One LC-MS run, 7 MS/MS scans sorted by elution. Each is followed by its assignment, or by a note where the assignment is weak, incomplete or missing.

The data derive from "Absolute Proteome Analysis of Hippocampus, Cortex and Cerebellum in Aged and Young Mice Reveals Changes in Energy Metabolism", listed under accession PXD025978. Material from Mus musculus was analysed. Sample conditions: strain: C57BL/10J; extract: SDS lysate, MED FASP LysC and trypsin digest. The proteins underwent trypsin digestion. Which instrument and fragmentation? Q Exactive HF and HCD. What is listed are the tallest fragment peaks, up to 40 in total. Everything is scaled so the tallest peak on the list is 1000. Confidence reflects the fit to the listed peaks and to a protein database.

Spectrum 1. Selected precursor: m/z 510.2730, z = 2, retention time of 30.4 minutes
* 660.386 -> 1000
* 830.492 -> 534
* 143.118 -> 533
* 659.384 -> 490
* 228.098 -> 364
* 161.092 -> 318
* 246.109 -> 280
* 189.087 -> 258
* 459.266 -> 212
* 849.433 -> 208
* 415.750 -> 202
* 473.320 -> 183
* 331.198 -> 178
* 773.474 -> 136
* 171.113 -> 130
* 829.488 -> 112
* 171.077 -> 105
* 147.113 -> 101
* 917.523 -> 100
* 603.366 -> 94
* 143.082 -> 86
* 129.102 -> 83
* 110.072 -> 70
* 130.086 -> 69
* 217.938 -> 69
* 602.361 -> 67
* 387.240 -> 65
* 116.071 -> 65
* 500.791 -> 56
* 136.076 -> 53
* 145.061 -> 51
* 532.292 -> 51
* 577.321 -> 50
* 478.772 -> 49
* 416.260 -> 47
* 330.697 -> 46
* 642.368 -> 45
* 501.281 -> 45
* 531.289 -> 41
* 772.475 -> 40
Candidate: GLGSQTESLK (prob. 90%)
Bond coverage: 3 of 9; Species: Mus musculus
Assigned peaks:
129.102  y1-H2O
130.086  y1-NH3
143.118  a2
147.113  y1
171.113  b2
577.321  y5
849.433  y8

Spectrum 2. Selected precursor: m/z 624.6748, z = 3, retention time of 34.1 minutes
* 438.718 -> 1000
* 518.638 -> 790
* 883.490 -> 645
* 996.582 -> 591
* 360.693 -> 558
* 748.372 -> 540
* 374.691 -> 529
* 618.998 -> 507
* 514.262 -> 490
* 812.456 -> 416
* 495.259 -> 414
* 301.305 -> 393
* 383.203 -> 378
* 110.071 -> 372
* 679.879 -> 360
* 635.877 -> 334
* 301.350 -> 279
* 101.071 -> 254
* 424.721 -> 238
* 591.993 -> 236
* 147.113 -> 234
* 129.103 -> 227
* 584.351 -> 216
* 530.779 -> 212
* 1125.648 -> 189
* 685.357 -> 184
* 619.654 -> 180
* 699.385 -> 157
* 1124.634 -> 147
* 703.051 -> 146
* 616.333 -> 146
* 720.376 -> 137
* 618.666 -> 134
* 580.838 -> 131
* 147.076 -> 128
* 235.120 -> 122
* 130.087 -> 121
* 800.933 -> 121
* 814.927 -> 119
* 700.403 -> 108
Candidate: ERVEPHQLAIDRPSPK (prob. 99%)
Bond coverage: 9 of 15; Species: Mus musculus
Assigned peaks:
101.071  imm Q
110.071  imm H
129.103  y1-H2O
130.087  y1-NH3
147.113  y1
235.120  internal PH
374.691  b6(2+)
438.718  b7(2+)
495.259  b8(2+)
514.262  b4
530.779  b9(2+)
584.351  y5
618.666  precursor-H2O(3+)
618.998  precursor-NH3(3+)
679.879  y12(2+)
699.385  y6
720.376  a6
748.372  b6
812.456  y7
814.927  b14(2+)
883.490  y8
996.582  y9
1124.634  y10

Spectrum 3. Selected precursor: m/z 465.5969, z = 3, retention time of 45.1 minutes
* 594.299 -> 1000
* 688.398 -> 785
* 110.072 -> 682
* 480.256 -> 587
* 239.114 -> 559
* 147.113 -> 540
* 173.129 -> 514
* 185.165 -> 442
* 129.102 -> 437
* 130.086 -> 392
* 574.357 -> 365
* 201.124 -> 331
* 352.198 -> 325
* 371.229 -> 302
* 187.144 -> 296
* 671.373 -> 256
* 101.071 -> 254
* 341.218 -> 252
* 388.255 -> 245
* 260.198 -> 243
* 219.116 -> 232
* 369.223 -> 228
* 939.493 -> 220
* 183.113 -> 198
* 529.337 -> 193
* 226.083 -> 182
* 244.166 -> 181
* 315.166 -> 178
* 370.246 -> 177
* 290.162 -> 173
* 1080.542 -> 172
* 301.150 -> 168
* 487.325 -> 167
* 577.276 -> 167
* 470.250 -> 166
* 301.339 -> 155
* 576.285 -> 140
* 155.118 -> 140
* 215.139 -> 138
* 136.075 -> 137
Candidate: HTLQNINSVQLK (prob. 99%)
Bond coverage: 10 of 11; Species: Mus musculus
Assigned peaks:
101.071  imm Q
110.072  imm H
129.102  y1-H2O
130.086  y1-NH3
147.113  y1
187.144  internal TL-CO
215.139  internal TL
239.114  b2
244.166  y4(2+)
260.198  y2
301.150  internal NSV
315.166  internal INS
341.218  internal VQL
352.198  b3
370.246  y3-H2O
371.229  y3-NH3
388.255  y3
480.256  b4
487.325  y4
574.357  y5
576.285  b5-H2O
577.276  b5-NH3
594.299  b5
671.373  y6-NH3
688.398  y6

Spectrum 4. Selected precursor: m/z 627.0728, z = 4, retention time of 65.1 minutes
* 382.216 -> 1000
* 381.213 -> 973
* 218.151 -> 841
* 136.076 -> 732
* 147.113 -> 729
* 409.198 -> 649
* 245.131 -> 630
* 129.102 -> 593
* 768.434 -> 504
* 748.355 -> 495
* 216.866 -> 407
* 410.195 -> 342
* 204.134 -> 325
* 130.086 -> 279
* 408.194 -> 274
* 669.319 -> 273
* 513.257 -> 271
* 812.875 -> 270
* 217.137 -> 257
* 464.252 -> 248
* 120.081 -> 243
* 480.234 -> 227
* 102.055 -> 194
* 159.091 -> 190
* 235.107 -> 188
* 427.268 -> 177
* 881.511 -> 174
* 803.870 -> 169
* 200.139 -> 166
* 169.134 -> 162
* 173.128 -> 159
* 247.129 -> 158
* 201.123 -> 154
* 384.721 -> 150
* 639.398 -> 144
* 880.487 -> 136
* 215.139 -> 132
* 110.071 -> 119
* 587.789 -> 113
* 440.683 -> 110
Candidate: LQRLQELEGTYEENERALEGK (prob. 90%)
Bond coverage: 9 of 20; Species: Mus musculus
Assigned peaks:
102.055  imm E
129.102  y1-H2O
130.086  y1-NH3
136.076  imm Y
147.113  y1
204.134  y2
384.721  b6(2+)
480.234  y12(3+)
587.789  y10(2+)
639.398  b5
669.319  y11(2+)
748.355  y13(2+)
768.434  b6
803.870  y14-H2O(2+)
812.875  y14(2+)
881.511  b7

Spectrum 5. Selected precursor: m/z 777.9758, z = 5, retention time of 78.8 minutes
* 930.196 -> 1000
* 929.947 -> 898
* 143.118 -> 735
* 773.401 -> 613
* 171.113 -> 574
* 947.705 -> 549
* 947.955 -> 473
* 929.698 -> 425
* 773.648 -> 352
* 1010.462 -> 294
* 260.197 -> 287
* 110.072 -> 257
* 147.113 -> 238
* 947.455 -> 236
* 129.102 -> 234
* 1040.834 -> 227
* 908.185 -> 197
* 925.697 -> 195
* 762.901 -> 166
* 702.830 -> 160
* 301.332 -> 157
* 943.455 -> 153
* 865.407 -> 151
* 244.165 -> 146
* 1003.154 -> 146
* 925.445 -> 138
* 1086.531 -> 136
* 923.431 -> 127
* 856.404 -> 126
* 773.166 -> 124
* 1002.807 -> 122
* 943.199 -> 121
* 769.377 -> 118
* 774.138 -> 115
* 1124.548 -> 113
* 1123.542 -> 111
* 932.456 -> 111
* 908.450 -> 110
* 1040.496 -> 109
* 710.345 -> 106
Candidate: VASGSDLHLTDIDSDSNRGSIILDSGHLSTASSSDDLK (prob. 60%) or none of these (prob. 40%)
Assigned peaks:
110.072  imm H
129.102  y1-H2O
143.118  a2
147.113  y1
171.113  b2
260.197  y2
702.830  y14(2+)
923.431  y9
1002.807  y29(3+)
1010.462  y10
1040.496  y30(3+)
1040.834  y30(3+)+i
1123.542  y11
1124.548  y11+i

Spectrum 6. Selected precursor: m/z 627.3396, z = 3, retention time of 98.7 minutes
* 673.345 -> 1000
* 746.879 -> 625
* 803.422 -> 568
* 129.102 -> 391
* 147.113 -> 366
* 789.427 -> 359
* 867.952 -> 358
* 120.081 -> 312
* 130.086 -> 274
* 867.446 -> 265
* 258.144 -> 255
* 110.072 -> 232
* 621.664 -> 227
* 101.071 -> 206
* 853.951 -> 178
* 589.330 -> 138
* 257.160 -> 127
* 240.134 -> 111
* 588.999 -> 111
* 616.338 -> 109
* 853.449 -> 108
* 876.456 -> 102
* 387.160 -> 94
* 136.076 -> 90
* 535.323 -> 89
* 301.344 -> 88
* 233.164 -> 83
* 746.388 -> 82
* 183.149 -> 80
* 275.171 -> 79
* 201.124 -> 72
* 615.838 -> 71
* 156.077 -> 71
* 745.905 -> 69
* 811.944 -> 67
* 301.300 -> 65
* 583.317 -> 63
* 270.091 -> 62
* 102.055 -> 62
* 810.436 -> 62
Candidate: DRDFLVQRISDFLQK (prob. 99%)
Bond coverage: 8 of 14; Species: Mus musculus
Assigned peaks:
101.071  imm Q
120.081  imm F
129.102  y1-H2O
130.086  y1-NH3
147.113  y1
201.124  internal IS
257.160  y2-H2O
258.144  y2-NH3
275.171  y2
387.160  b3
535.323  y4
588.999  y14(3+)
589.330  y14(3+)+i
615.838  b10(2+)
621.664  precursor-NH3(3+)
673.345  b11(2+)
746.388  b6
746.879  b12(2+)
803.422  b13(2+)
867.446  b14(2+)
867.952  b14(2+)+i

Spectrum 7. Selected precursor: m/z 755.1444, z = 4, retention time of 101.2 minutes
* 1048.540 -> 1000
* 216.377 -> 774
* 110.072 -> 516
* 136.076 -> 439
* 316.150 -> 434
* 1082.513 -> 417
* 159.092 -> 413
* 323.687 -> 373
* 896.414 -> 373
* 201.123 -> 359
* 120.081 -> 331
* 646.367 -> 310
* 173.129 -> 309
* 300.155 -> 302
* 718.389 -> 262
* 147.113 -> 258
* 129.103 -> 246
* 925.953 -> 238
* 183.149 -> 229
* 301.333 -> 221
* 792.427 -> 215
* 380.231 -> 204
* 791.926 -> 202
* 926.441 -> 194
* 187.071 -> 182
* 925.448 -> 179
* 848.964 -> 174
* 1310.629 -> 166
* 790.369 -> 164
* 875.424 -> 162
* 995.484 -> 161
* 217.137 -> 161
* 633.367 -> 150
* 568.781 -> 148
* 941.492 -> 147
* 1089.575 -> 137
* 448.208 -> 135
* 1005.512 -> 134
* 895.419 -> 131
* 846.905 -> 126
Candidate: LEHNHTYIQWLFPLREQGLNFYAK (prob. 90%)
Bond coverage: 6 of 23; Species: Mus musculus
Assigned peaks:
110.072  imm H
120.081  imm F
129.103  y1-H2O
136.076  imm Y
147.113  y1
159.092  imm W
201.123  y2-NH3
316.150  b5(2+)
448.208  b7(2+)
568.781  b9(2+)
718.389  y12(2+)
791.926  y13(2+)
792.427  y13(2+)+i
895.419  b7
941.492  y15(2+)
Likely also present: SLDISVWDYDIGK, 2+, precursor 755.88. Ions: y7 896.414, y8 995.484, y9 1082.513, y11 1310.629